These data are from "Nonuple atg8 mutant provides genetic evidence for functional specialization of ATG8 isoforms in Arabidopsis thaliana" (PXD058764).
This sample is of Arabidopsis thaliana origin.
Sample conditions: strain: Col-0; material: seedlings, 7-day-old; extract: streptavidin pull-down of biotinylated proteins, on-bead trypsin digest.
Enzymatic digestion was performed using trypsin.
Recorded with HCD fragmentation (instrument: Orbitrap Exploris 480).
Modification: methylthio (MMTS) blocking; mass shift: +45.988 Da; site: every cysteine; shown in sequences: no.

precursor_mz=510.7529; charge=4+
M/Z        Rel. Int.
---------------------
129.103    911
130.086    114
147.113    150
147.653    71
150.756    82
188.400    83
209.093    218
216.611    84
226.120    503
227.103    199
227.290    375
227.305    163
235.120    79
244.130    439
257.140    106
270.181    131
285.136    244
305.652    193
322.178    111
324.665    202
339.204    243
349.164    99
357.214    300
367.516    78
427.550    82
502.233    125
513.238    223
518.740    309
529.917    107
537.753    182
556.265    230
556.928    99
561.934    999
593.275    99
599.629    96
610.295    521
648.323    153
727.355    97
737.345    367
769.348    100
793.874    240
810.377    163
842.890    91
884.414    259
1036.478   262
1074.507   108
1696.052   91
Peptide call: DKLPGGHNGKPEAEPHNDK, probability 90%
Molecular formula: C86H134N28O30; Calculated monoisotopic mass: 2038.9821 Da; Explained intensity: 60%; Bonds covered: 8 of 18; Measured neutral mass: 2038.982 Da; Order not fixed by the main ion series: D1-K2, G5-K10, P11-E12, A13-E14, H16-D18
Annotated peaks: 129.10: y1-H2O, 130.09: y1-NH3, 147.11: y1, 226.12: b2-H2O, 227.10: b2-NH3, 235.12: internal-PH, 244.13: b2, 305.65: y5++, 339.20: b3-H2O, 349.16: internal-PHN, 357.21: b3, 513.24: y4, 518.74: y9++, 561.93: y16+++, 593.28: y5-NH3, 599.63: y17+++, 610.30: y5, 793.87: y15++, 810.38: y7, 1036.48: y9